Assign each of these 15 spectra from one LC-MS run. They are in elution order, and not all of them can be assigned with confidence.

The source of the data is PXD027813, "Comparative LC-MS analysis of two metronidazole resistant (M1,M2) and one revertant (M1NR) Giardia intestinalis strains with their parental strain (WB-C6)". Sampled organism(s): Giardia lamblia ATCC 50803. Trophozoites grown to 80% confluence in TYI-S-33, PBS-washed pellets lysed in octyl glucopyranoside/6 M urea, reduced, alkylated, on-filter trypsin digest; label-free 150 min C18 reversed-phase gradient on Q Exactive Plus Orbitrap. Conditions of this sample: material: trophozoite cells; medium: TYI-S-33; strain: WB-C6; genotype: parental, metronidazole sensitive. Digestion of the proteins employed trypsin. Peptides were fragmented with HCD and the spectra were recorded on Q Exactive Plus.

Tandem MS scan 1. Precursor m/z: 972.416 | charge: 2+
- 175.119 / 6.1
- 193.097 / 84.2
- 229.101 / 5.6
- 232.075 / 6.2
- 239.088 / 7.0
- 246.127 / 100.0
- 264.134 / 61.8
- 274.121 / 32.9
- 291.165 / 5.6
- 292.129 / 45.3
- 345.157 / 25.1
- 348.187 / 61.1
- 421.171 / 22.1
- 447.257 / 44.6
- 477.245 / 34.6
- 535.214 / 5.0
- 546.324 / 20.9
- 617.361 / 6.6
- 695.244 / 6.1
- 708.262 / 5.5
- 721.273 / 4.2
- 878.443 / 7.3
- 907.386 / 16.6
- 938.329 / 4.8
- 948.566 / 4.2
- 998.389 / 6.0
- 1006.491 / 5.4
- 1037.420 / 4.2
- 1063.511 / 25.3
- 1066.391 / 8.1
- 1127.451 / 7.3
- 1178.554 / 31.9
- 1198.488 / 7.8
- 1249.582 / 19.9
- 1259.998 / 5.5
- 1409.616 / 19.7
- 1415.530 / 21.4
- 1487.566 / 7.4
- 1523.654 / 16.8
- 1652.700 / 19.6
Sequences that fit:
  (+57.02)-YAENC(+57.02)ADGQC(+57.02)TAVVGGSK (prob. 65%)
  anything else (prob. 35%)
Neutral mass: 1942.817 Da
Fragment matches: {"y3 +GSK": 291.165, "y4 +G": 348.187, "y5 +V": 447.257, "y6 +V": 546.324, "y7 +A": 617.361, "y9 +C(+57.02)T": 878.443, "y10 +Q": 1006.491, "y11 +G": 1063.511, "y12 +D": 1178.554, "y13 +A": 1249.582, "y14 +C(+57.02)": 1409.616, "y15 +N": 1523.654, "y16 +E": 1652.700, "b2 +(+57.02)-YA": 292.129, "b3 +E": 421.171, "b4 +N": 535.214, "b5 +C(+57.02)": 695.244, "b8 +ADG": 938.329, "b9 +Q": 1066.391, "b2-H2O": 274.121, "a1": 193.097, "a2": 264.134, "C(+57.02)A internal": 232.075}

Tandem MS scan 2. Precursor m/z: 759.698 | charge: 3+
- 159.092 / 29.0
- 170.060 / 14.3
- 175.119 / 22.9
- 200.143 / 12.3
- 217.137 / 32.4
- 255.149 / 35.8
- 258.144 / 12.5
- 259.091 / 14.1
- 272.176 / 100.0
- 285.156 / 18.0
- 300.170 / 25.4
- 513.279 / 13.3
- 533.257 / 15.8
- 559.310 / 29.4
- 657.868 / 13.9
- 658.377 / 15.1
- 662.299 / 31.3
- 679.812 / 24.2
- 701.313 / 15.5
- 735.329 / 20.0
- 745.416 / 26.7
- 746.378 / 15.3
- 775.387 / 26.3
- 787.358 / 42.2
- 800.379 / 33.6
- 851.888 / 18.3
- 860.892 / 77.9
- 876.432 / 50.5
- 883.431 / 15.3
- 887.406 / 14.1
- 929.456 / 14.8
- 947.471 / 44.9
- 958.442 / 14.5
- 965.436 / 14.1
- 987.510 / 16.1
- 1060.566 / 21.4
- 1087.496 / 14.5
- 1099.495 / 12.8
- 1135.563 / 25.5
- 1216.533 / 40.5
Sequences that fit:
  KENEEAVSAEELATLEEEQK as its M+1 isotope (prob. 99%)
Formula: C94H154N24O41 | Monoisotopic mass: 2275.0703 Da | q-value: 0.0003 | Neutral mass: 2276.072 Da (M+1 peak)
Fragment matches: {"y4": 533.257, "y5 +E": 662.299, "y6 +L": 775.387, "y7 +T": 876.432, "y8 +A": 947.471, "y9 +L": 1060.566, "b2 +KE": 258.144, "b6": 701.313, "b7 +V": 800.379, "b8 +S": 887.406, "b9 +A": 958.442, "b10 +E": 1087.496, "b11 +E": 1216.533, "y8-H2O": 929.456}

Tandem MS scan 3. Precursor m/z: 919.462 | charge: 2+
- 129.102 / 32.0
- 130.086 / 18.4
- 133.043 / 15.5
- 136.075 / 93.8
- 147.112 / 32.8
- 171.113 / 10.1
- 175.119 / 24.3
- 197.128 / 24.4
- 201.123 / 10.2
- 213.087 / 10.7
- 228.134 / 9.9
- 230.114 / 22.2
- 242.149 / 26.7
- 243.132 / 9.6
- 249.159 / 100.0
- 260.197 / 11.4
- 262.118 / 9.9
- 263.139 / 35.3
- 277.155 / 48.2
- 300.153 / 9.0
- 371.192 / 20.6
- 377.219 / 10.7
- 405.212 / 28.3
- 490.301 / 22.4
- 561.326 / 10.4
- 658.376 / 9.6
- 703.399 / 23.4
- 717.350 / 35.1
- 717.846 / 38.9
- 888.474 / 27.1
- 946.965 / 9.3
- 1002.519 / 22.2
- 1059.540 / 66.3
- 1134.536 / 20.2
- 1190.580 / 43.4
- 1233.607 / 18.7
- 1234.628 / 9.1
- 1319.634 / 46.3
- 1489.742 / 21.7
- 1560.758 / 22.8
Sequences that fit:
  YIAGLEMGNGQAATEAIK as its M+1 isotope (prob. 99%)
Formula: C79H129N21O27S | Monoisotopic mass: 1835.9087 Da | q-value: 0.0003 | Neutral mass: 1836.909 Da (M+1 peak)
Fragment matches: {"y1 +K": 147.112, "y2 +I": 260.197, "y5 +TEA": 561.326, "y7 +AA": 703.399, "y9 +GQ": 888.474, "y10 +N": 1002.519, "y11 +G": 1059.540, "y12 +M": 1190.580, "y13 +E": 1319.634, "y15 +GL": 1489.742, "y16 +A": 1560.758, "b2 +YI": 277.155, "b4 +AG": 405.212, "b11": 1134.536, "y1-H2O": 129.102, "y1-NH3": 130.086, "a2": 249.159, "a4": 377.219, "GL internal": 171.113, "IAG internal": 242.149, "LE internal": 243.132, "GLE internal": 300.153, "AGLE internal": 371.192, "Y immonium": 136.075}

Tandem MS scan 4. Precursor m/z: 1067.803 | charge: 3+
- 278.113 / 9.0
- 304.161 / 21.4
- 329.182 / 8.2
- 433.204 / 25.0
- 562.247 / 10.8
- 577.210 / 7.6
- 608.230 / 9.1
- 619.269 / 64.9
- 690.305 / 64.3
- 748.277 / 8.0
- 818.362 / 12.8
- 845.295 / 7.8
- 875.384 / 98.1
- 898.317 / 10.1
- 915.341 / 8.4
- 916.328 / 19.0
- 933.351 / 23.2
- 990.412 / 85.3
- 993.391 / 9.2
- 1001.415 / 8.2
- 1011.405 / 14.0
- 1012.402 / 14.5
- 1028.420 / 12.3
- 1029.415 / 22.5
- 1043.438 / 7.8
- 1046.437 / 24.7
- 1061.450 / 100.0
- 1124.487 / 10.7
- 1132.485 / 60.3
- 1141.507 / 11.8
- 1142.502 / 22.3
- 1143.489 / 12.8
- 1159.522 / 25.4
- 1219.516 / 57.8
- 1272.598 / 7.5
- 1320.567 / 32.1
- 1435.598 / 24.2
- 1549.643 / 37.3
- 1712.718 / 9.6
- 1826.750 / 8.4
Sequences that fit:
  TSDSADGNNALILTNYNDTSAADGQAGEEER as its M+2 isotope (prob. 99%)
Formula: C127H199N39O58 | Monoisotopic mass: 3198.3821 Da | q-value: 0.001 | Neutral mass: 3200.387 Da (M+2 peak)
Fragment matches: {"y2 +ER": 304.161, "y3 +E": 433.204, "y4 +E": 562.247, "y5 +G": 619.269, "y6 +A": 690.305, "y7 +Q": 818.362, "y8 +G": 875.384, "y9 +D": 990.412, "y10 +A": 1061.450, "y11 +A": 1132.485, "y12 +S": 1219.516, "y13 +T": 1320.567, "y14 +D": 1435.598, "y15 +N": 1549.643, "y17 +NY": 1826.750, "b6": 577.210, "b8 +GN": 748.277, "b10 +NA": 933.351, "b11 +L": 1046.437, "b12 +I": 1159.522, "b13 +L": 1272.598, "y10-H2O": 1043.438, "b9-NH3": 845.295, "b10-H2O": 915.341, "b10-NH3": 916.328, "b11-H2O": 1028.420, "b11-NH3": 1029.415, "b12-H2O": 1141.507, "b12-NH3": 1142.502, "NY internal": 278.113, "LTN internal": 329.182}

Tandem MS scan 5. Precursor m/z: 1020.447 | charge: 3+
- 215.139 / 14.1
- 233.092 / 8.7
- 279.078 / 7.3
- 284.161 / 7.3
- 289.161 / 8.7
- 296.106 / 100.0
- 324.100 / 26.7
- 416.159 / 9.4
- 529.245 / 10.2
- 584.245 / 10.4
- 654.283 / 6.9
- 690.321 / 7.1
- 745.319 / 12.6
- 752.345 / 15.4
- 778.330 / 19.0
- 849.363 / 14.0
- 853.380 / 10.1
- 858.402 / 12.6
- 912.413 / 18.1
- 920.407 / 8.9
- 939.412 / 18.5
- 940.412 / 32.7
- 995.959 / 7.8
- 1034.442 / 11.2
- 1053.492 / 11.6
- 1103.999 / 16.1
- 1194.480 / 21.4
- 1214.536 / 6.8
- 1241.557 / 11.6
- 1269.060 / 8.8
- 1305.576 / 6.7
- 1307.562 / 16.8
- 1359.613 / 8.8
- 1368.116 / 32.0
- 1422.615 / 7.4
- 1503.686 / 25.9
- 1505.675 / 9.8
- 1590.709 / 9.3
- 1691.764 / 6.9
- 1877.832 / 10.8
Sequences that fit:
  C(+57.02)YPTGC(+57.02)ISEIGETSPVLC(+57.02)NAAGHC(+57.02)NYK as its M+1 isotope (prob. 99%)
Formula: C127H196N36O44S4 | Monoisotopic mass: 3057.3089 Da | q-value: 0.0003 | Neutral mass: 3058.319 Da (M+1 peak)
Fragment matches: {"y4": 584.245, "y6 +GH": 778.330, "y7 +A": 849.363, "y8 +A": 920.407, "y9 +N": 1034.442, "y10 +C(+57.02)": 1194.480, "y11 +L": 1307.562, "y11 2+": 654.283, "y13 +PV": 1503.686, "y13 2+": 752.345, "y14 +S": 1590.709, "y15 +T": 1691.764, "y17 +GE": 1877.832, "y17 2+": 939.412, "y18 2+ +I": 995.959, "y20 2+ +SE": 1103.999, "y23 2+ +GC(+57.02)I": 1269.060, "y25 2+ +PT": 1368.116, "y25 3+": 912.413, "b2 +C(+57.02)Y": 324.100, "y25-NH3 2+": 1359.613, "a2": 296.106, "SPV internal": 284.161, "PTGC(+57.02) internal": 416.159, "PTGC(+57.02)I internal": 529.245}

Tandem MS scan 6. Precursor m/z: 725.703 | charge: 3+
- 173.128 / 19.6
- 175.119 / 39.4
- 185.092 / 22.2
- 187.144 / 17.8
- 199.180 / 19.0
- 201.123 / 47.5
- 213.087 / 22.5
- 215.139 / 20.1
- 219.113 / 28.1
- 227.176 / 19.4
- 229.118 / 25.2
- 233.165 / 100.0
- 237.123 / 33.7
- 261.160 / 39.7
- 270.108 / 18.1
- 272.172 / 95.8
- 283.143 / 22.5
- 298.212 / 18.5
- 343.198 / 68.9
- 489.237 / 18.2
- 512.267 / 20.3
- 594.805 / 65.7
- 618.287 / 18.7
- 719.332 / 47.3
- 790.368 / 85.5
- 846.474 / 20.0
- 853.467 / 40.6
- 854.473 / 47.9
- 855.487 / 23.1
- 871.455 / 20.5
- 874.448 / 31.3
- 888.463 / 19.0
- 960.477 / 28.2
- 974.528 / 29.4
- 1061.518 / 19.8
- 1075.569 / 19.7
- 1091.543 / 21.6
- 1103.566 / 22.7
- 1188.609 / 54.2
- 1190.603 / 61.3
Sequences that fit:
  EALKSLNDLETGIATENAER as its M+1 isotope (prob. 45%)
  EALKSLNDLETGLATENAER as its M+1 isotope (prob. 45%)
Neutral mass: 2174.087 Da (M+1 peak)
Fragment matches for the first candidate: {"y1 +R": 175.119, "y4 +NAE": 489.237, "y5 +E": 618.287, "y6 +T": 719.332, "y7 +A": 790.368, "y9 +GI": 960.477, "y10 +T": 1061.518, "b8": 871.455, "b5-NH3": 512.267, "TGIA internal": 343.198}

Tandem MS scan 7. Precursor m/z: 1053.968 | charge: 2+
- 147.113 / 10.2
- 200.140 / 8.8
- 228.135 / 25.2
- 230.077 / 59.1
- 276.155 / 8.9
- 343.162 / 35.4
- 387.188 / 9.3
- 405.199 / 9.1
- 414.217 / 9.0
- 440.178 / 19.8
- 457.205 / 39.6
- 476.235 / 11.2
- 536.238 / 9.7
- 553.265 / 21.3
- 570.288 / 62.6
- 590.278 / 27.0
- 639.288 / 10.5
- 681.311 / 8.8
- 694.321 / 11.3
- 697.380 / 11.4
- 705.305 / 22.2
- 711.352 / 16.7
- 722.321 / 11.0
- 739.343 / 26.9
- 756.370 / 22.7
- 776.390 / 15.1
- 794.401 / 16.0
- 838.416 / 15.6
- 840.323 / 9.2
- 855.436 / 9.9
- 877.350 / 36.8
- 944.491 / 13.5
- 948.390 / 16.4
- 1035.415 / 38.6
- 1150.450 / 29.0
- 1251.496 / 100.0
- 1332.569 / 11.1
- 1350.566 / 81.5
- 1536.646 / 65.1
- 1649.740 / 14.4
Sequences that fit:
  DNLNLWVTDSAGDDNAEEK as its M+1 isotope (prob. 99%)
Formula: C87H132N24O37 | Monoisotopic mass: 2104.9185 Da | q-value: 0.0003 | Neutral mass: 2105.921 Da (M+1 peak)
Fragment matches: {"y1 +K": 147.113, "y2 +E": 276.155, "y3 +E": 405.199, "y4 +A": 476.235, "y5 +N": 590.278, "y6 +D": 705.305, "y8 +GD": 877.350, "y9 +A": 948.390, "y10 +S": 1035.415, "y11 +D": 1150.450, "y12 +T": 1251.496, "y13 +V": 1350.566, "y14 +W": 1536.646, "y15 +L": 1649.740, "b2 +DN": 230.077, "b3 +L": 343.162, "b4 +N": 457.205, "b5 +L": 570.288, "b6 +W": 756.370, "b7 +V": 855.436, "y3-H2O": 387.188, "b4-NH3": 440.178, "b5-NH3": 553.265, "b6-NH3": 739.343, "b7-NH3": 838.416, "NL-CO internal": 200.140, "NL internal": 228.135, "NLW internal": 414.217}

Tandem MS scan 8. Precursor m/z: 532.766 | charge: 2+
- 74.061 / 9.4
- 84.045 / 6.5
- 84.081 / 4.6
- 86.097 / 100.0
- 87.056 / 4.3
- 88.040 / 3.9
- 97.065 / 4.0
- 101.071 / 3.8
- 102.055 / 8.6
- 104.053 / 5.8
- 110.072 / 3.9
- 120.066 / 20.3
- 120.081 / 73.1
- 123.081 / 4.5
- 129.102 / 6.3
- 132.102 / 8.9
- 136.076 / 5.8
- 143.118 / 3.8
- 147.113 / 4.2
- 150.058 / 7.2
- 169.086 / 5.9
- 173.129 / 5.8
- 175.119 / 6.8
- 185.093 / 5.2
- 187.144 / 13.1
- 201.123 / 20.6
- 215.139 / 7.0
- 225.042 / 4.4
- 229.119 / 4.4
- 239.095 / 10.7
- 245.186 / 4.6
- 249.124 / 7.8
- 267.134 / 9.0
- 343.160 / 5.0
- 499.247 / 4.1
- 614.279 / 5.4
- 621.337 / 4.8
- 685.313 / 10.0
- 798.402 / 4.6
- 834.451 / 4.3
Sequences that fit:
  DPSSNIALFT (prob. 70%)
  anything else (prob. 30%)
Neutral mass: 1063.517 Da
Fragment matches: {"y1 +T": 120.066, "y2 +F": 267.134, "b6": 614.279, "b7 +A": 685.313, "b8 +L": 798.402, "y1-H2O": 102.055, "y2-H2O": 249.124, "a1": 88.040, "a2": 185.093, "T immonium": 74.061, "L/I immonium": 86.097, "N immonium": 87.056, "F immonium": 120.081}

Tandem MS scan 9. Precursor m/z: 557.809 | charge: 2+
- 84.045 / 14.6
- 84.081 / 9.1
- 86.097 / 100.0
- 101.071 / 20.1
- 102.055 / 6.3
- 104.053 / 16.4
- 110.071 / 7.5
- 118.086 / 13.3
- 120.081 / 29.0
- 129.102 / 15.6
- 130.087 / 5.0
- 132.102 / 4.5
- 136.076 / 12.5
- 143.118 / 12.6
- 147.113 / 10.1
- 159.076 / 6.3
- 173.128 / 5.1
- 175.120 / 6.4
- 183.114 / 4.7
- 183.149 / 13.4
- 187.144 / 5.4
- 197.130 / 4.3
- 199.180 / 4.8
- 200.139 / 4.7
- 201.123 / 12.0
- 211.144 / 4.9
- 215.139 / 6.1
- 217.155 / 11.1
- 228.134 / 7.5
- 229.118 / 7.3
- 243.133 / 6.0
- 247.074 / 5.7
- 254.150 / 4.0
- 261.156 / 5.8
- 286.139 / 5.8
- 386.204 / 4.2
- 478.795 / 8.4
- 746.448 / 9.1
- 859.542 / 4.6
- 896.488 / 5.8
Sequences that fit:
  ASLNIDGVQVV (prob. 75%)
  anything else (prob. 25%)
Neutral mass: 1113.603 Da
Fragment matches: {"y1 +V": 118.086, "y2 +V": 217.155, "b2 +AS": 159.076, "b4 +LN": 386.204, "b3-H2O": 254.150, "IDG internal": 286.139, "Q-NH3 immonium": 84.045, "L/I immonium": 86.097, "Q immonium": 101.071}

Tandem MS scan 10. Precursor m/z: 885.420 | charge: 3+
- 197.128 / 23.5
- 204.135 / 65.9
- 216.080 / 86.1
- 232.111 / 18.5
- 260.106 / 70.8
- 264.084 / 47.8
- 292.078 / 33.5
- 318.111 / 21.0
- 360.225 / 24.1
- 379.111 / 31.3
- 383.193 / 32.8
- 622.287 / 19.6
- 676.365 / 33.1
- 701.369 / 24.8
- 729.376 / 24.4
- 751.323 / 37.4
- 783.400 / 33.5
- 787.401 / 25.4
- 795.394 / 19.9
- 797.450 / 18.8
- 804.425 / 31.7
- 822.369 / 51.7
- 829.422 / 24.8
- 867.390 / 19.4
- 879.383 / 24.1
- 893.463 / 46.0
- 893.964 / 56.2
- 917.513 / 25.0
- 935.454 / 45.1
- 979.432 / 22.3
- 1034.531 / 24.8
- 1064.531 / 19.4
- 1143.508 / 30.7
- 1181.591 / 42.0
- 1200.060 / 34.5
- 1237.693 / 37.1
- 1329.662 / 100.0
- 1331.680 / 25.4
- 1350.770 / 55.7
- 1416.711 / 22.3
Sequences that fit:
  C(+57.02)MSFDELLAEKPTGDNC(+57.02)VLLQGR as its M+1 isotope (prob. 90%)
Formula: C111H181N31O38S3 | Monoisotopic mass: 2652.2346 Da | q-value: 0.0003 | Neutral mass: 2653.238 Da (M+1 peak)
Fragment matches: {"y12": 1329.662, "y13 2+ +K": 729.376, "y15 2+ +AE": 829.422, "y19 2+": 1064.531, "y21 2+ +SF": 1181.591, "b2 +C(+57.02)M": 292.078, "b3 +S": 379.111, "a2": 264.084}

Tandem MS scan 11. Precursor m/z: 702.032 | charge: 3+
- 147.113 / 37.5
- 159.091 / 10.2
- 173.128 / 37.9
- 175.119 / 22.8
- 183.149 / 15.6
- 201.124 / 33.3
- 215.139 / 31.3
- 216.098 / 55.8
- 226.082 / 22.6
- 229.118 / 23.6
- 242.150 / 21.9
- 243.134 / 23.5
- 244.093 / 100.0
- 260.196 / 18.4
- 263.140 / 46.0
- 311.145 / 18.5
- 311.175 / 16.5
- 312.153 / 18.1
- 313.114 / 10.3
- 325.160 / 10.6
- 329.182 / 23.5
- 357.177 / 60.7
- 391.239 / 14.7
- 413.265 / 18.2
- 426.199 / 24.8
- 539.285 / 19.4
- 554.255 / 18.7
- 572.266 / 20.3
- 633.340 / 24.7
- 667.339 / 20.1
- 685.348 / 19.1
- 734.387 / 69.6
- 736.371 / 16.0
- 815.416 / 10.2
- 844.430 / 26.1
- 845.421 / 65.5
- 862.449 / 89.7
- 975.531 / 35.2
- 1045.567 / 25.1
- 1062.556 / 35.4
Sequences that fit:
  NEIQSLLDQSIQTNQMLK as its M+1 isotope (prob. 99%)
Formula: C88H151N25O32S | Monoisotopic mass: 2102.0678 Da | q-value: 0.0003 | Neutral mass: 2103.074 Da (M+1 peak)
Fragment matches: {"y1 +K": 147.113, "y2 +L": 260.196, "y3 +M": 391.239, "y5 +NQ": 633.340, "y6 +T": 734.387, "y7 +Q": 862.449, "y8 +I": 975.531, "y9 +S": 1062.556, "b2 +NE": 244.093, "b3 +I": 357.177, "b5 +QS": 572.266, "b6 +L": 685.348, "y7-H2O": 844.430, "y7-NH3": 845.421, "b2-H2O": 226.082, "b5-H2O": 554.255, "b6-H2O": 667.339, "a2": 216.098, "a3": 329.182, "SL-CO internal": 173.128, "SL internal": 201.124, "EI-CO internal": 215.139, "LD internal": 229.118, "IQ internal": 242.150, "EI internal": 243.134}

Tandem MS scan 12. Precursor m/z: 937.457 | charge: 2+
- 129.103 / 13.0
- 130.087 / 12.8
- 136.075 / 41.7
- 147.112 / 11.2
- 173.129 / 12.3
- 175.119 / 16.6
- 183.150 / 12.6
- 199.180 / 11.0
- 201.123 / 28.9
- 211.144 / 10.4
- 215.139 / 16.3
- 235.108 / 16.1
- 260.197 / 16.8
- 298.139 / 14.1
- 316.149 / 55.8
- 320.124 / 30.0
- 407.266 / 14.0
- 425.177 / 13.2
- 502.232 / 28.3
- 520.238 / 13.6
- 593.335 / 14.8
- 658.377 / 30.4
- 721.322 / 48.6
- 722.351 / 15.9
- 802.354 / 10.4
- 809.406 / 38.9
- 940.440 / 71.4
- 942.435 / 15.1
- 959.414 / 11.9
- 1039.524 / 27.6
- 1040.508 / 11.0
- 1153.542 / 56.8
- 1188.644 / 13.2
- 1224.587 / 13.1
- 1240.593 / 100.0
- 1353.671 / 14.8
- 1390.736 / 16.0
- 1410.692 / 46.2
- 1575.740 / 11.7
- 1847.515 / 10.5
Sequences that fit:
  LSDFGLSNVMSEGEFLK as its M+1 isotope (prob. 99%)
Formula: C83H129N19O28S | Monoisotopic mass: 1871.8975 Da | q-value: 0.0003 | Neutral mass: 1872.899 Da (M+1 peak)
Fragment matches: {"y1 +K": 147.112, "y2 +L": 260.197, "y3 +F": 407.266, "y5 +GE": 593.335, "y7 +SE": 809.406, "y8 +M": 940.440, "y9 +V": 1039.524, "y10 +N": 1153.542, "y11 +S": 1240.593, "y12 +L": 1353.671, "y13 +G": 1410.692, "b2 +LS": 201.123, "b3 +D": 316.149, "b5 +FG": 520.238, "y1-H2O": 129.103, "y1-NH3": 130.087, "b3-H2O": 298.139, "b5-H2O": 502.232, "a2": 173.129, "DFG internal": 320.124}

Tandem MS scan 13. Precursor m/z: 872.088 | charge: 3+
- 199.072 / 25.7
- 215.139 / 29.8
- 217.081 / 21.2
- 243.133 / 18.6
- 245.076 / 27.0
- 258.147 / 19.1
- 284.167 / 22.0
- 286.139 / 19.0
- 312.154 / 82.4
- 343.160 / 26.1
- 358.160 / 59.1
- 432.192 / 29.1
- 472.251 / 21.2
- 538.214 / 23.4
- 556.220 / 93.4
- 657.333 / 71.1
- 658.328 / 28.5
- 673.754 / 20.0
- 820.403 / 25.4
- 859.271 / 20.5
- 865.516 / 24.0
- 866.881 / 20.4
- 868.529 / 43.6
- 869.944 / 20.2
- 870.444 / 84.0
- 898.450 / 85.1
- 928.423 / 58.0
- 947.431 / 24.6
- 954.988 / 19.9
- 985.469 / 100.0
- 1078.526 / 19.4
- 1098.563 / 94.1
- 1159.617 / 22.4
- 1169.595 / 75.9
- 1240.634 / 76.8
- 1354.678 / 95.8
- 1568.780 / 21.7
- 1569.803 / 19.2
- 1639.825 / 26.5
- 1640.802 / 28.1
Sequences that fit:
  ESIEDMIGVADVNAALDNVANSTHK as its M+1 isotope (prob. 99%)
Formula: C108H177N31O42S | Monoisotopic mass: 2612.2388 Da | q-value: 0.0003 | Neutral mass: 2613.242 Da (M+1 peak)
Fragment matches: {"y2 +HK": 284.167, "y4 +ST": 472.251, "y6 +AN": 657.333, "y8 +NV": 870.444, "y9 +D": 985.469, "y10 +L": 1098.563, "y11 +A": 1169.595, "y12 +A": 1240.634, "y13 +N": 1354.678, "y15 +DV": 1568.780, "y16 +A": 1639.825, "y16 2+": 820.403, "y17 2+ +V": 869.944, "y18 2+ +G": 898.450, "y19 2+ +I": 954.988, "b2 +ES": 217.081, "b2-H2O": 199.072, "b3-H2O": 312.154, "b5-H2O": 556.220, "IE-CO internal": 215.139, "IE internal": 243.133, "ED internal": 245.076, "VAD internal": 286.139, "LDN internal": 343.160, "IED internal": 358.160}

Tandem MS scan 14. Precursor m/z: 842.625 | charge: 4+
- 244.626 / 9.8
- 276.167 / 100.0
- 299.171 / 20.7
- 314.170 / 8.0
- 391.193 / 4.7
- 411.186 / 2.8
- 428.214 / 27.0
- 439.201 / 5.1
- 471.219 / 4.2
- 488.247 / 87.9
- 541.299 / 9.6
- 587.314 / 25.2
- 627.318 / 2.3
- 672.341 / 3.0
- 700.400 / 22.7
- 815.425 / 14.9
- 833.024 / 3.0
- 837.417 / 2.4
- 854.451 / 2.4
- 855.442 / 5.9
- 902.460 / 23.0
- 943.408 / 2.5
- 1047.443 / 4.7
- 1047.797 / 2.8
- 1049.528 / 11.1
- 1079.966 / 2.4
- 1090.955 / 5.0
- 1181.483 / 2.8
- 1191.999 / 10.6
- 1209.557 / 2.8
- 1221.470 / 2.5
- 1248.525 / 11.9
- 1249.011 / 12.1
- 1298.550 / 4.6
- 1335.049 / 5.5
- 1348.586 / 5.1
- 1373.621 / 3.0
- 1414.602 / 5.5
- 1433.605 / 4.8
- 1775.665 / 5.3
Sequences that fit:
  NLAEIMTVLSDNSEHFGDYC(+57.02)FSDLVPDTR + a sodium ion in place of a proton (+21.982 Da) (site open) (prob. 90%)
Neutral mass: 3366.471 Da
Fragment matches: {"y2 +TR": 276.167, "y3 +D": 391.193, "y4 +P": 488.247, "y4 2+": 244.626, "y5 +V": 587.314, "y6 +L": 700.400, "y7 +D": 815.425, "y8 +S": 902.460, "y9 +F": 1049.528, "y21 2+": 1248.525, "y23 2+ +TV": 1348.586, "b3 +NLA": 299.171, "b4 +E": 428.214, "b5 +I": 541.299, "b6 +M": 672.341, "b19 2+": 1079.966, "y4-NH3": 471.219, "b4-NH3": 411.186, "b8-H2O": 854.451, "LAE internal": 314.170}

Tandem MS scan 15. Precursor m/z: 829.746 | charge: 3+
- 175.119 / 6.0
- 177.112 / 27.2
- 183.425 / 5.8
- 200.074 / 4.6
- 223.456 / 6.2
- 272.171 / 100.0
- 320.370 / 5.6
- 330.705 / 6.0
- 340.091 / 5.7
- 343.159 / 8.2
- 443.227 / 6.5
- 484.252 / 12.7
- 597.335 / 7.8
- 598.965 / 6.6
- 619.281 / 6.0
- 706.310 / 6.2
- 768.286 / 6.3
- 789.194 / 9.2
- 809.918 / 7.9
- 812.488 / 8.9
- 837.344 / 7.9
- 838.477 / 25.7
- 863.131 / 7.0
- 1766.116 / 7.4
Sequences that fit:
  NDLDEAIYSWEQAIQLLPDPR as its M+1 isotope (prob. 90%)
Formula: C111H168N28O37 | Monoisotopic mass: 2485.2125 Da | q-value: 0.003 | Neutral mass: 2486.216 Da (M+1 peak)
Fragment matches: {"y1 +R": 175.119, "y2 +P": 272.171, "y4 +PD": 484.252, "y5 +L": 597.335, "y7 +QL": 838.477, "b3 +NDL": 343.159}